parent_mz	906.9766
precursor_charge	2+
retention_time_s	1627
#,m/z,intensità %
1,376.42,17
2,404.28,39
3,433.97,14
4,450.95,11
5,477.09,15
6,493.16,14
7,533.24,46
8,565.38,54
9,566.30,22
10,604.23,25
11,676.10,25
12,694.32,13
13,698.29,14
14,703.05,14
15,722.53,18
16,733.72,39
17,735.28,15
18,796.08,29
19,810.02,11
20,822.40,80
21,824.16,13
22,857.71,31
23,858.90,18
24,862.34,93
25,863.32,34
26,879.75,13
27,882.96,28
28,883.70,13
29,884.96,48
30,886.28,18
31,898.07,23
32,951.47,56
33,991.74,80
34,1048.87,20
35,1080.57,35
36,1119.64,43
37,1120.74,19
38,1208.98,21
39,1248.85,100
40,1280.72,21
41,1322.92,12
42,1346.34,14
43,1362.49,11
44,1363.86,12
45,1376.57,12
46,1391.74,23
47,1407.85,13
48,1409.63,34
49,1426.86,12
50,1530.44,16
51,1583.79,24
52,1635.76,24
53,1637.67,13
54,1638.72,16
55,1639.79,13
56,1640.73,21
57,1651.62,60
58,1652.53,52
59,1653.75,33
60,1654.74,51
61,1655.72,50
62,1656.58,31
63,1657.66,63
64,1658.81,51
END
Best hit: [TMTpro]-VEAEEEGAENK[TMTpro] - 99%
PTMs: a TMTpro tag on the N-terminus and a TMTpro tag on K11; Formula: C64[13C]14H127N15[15N]4O29; Calculated mass: 1811.9398 Da; Precursor mass error: -0.6 ppm; Share of listed intensity explained: 40%; Bonds covered: 9 of 10; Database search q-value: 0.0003; From protein: High mobility group nucleosome-binding domain-containing protein 5 (Hmgn5, Q9JL35); Neutral mass: 1811.939 Da; Stretches of unproven order: G7-A8
Fragment assignments:
862.34: b5
991.74: b6
822.40: y5
951.47: y6
565.38: y2
533.24: b2
1119.64: b8
404.28: b1
1080.57: y7
1409.63: y10
863.32: b5 isotope
604.23: b3
1391.74: y10-H2O
898.07: precursor-H2O++
566.30: y2 isotope
1280.72: y9
1120.74: b8 isotope
376.42: a1
694.32: y3
1362.49: b10

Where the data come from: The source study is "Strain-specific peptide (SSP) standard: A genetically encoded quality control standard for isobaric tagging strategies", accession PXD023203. In terms of species, the sample is from Mus musculus. Conditions of this sample: material: liver; mixed channels: liver from 8 mouse strains (129S1/SvImJ, A/J, C57BL/6J, CAST/EiJ, NOD/ShiLtJ, NZO/HlLtJ, PWK/PhJ, WSB/EiJ). The enzyme used for digestion was trypsin. Acquired on Orbitrap Eclipse with CID. MS2 resolution: low (0.5 m/z tolerance).